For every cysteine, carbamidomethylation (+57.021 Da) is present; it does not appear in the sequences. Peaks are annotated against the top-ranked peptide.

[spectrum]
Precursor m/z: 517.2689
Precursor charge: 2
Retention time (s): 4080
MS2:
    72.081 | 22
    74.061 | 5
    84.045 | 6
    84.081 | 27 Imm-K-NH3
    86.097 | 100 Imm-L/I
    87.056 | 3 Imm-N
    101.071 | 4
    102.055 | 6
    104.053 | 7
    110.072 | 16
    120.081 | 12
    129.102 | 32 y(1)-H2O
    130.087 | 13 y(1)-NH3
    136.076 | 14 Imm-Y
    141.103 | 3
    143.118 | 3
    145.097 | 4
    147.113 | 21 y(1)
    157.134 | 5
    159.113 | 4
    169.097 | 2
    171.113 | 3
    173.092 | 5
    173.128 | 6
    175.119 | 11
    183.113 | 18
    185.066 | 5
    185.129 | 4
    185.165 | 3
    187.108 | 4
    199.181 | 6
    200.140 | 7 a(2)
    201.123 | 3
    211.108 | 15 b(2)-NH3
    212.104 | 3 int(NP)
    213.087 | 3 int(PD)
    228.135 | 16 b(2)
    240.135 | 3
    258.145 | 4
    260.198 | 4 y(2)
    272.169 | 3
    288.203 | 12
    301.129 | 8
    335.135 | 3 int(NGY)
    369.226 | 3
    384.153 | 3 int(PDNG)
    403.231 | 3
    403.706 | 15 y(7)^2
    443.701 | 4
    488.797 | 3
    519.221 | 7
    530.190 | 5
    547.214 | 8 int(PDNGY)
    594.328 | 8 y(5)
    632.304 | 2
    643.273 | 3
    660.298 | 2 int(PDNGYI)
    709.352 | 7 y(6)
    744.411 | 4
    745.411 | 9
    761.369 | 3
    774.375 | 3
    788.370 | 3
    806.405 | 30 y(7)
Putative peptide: LNPDNGYIK (confidence 99%)
Chemical formula: C46H72N12O15
Error: -0.7 ppm
Explained intensity: 57%
Bond coverage: 5 of 8
Taxon: Homo sapiens
Measured neutral mass: 1032.523 Da
Order taken from the database: L1-N2, N5-Y7

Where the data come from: Sample: Homo sapiens. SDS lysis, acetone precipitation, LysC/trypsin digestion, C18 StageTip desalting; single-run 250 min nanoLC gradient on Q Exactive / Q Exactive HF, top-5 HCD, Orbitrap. Sample details: material: high-grade serous ovarian tumour tissue; clinical group: high-grade serous ovarian cancer. Peptides were produced with trypsin as the protease. Peptides were fragmented with HCD.